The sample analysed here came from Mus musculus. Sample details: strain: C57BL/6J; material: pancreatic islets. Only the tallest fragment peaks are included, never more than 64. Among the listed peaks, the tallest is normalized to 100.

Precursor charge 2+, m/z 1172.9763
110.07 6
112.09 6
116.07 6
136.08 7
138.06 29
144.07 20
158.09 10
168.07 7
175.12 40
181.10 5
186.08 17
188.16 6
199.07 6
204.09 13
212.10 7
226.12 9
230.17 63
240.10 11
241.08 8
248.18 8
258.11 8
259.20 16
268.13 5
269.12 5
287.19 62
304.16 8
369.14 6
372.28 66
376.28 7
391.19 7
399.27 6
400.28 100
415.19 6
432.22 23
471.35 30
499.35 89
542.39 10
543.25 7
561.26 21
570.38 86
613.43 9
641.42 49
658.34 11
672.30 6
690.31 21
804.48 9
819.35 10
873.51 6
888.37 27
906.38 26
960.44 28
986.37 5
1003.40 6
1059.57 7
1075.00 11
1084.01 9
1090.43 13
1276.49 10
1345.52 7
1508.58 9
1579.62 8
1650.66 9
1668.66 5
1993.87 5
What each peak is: 112.09 imm R-NH3, 136.08 imm Y, 158.09 y1-NH3, 175.12 y1, 230.17 tag ion, 240.10 int EQ-H2O, 258.11 int EQ, 259.20 a1, 287.19 b1, 304.16 y2, 372.28 a2, 400.28 b2, 415.19 y3-NH3, 432.22 y3, 471.35 a3, 499.35 b3, 542.39 a4, 543.25 y4-H2O, 561.26 y4, 570.38 b4, 613.43 a5, 641.42 b5, 672.30 y5-H2O, 690.31 y5, 804.48 b6, 819.35 y6, 873.51 b7-H3PO4, 888.37 y7-H3PO4, 1003.40 y8-H3PO4, 1059.57 b9-H3PO4, 1090.43 y9-H3PO4, 1276.49 y11-H3PO4
Putative peptide: (tmt)-GLVAAYS(ph)GESDS(ph)EEEQER (prob. 80%); (tmt)-GLVAAYS(ph)GES(ph)DSEEEQER (prob. 15%)
Source protein: RNA-binding protein 10 (Rbm10, Q99KG3)
Observed mass: 2343.938 Da